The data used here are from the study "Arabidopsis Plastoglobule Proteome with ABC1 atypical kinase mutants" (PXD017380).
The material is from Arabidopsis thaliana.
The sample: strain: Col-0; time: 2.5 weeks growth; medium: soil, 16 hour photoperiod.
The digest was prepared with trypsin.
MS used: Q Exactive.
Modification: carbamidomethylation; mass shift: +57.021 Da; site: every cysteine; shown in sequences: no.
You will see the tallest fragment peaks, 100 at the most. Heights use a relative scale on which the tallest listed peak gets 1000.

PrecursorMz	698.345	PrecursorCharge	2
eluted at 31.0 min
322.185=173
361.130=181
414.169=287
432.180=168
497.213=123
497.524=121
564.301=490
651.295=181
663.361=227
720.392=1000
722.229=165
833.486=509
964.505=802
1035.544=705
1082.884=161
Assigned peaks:
ion	m/z
y6	564.301
y7 +V	663.361
y8 +G	720.392
y9 +L	833.486
y10 +M	964.505
y11 +A	1035.544
b4	361.130
b5 +A	432.180
b5-H2O	414.169
Candidate sequences:
1. DSGTAMLGVGVSSSK: good
Modified residues: none | Elemental formula: C56H98N16O23S | Calculated monoisotopic mass: 1394.6711 Da | Bonds covered: 6 of 14 | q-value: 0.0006 | Measured neutral mass: 1394.675 Da | Residues whose order the peaks leave open: D1-T4, G10-K15